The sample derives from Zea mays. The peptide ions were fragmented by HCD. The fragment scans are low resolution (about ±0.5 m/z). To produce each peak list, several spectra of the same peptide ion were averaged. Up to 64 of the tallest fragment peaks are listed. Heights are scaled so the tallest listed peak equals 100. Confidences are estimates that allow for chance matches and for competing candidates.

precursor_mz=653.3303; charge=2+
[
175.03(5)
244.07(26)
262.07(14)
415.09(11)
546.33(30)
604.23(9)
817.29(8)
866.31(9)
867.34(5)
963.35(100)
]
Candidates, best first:
1. VDKPTTDTSVDK	0.90
Modified residues: none; Calculated mass: 1304.6460 Da; Bonds covered: 5 of 11; Order taken from the database: T5-V10, D11-K12
Assignments: 262.07 y2, 866.31 y8, 963.35 y9, 546.33 y10²⁺, 604.23 y11²⁺, 244.07 y2-H2O, 867.34 y8 M+1